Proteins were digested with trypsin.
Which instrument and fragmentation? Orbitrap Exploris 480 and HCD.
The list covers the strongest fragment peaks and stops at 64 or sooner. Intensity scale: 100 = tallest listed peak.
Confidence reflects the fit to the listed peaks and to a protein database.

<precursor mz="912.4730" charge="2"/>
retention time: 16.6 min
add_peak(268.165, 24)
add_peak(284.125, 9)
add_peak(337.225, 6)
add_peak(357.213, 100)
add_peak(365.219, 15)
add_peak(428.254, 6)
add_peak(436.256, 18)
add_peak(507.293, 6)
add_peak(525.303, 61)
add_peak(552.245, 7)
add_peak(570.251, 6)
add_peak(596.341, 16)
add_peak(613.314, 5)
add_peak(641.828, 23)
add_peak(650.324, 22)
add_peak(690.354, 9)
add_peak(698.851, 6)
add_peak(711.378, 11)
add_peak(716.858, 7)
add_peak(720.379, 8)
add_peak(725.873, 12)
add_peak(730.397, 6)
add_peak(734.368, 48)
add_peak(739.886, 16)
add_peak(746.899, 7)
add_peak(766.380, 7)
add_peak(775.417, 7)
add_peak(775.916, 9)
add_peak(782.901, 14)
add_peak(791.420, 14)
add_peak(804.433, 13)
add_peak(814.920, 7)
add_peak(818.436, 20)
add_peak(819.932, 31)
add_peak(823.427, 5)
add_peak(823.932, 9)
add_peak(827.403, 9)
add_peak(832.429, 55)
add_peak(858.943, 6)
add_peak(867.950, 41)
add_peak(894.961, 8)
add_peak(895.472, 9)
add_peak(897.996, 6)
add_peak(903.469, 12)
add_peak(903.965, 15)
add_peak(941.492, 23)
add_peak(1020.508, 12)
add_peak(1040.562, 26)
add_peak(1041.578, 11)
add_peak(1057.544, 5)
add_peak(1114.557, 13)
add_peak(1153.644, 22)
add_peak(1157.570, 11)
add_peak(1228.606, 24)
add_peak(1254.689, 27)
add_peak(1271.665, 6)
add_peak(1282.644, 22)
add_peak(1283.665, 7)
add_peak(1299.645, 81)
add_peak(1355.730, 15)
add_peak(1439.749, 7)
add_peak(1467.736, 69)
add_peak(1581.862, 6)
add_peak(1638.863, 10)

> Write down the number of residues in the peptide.
The peptide has 19 residues.

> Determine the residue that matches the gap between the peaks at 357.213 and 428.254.
Measured gap 71.041 versus residue mass 71.037: a match to alanine (A).

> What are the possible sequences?
GQGPETTIVHHAAPAPVAA (99%)

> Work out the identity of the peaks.
internal APV 268.165, internal GPE 284.125, y4 357.213, internal PAPV 365.219, y5 428.254, internal PAPVA 436.256, y6 525.303, b6-H2O 552.245, b6 570.251, y7 596.341, b13^2 650.324, b14^2 698.851, b15^2 734.368, b8-H2O 766.380, b16^2 782.901, y16^2 791.420, y9 804.433, y17^2 819.932, b17-H2O^2 823.427, b17-H2O^2 13C 823.932, b17^2 832.429, b18-H2O^2 858.943, b18^2 867.950, precursor-H2O^2 903.469, precursor-NH3^2 903.965, y10 941.492, b10 1020.508, y11 1040.562, y12 1153.644, b11 1157.570, b12 1228.606, y13 1254.689, b13 1299.645, y14 1355.730, b15 1467.736, y17 1638.863

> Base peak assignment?
The peak at m/z 357.213 comes from y4, that is, the last 4 residues (PVAA), charge 1+.

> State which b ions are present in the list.
b6, b10, b11, b12, b13, b14, b15, b16, b17 and b18.

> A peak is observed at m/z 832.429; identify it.
The ion at m/z 832.429 is b17^2, corresponding to the first 17 residues (GQGPETTIVHHAAPAPV), charge 2+.

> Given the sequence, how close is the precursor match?
Referenced to the computed m/z of 912.4736, the error is -0.6 ppm.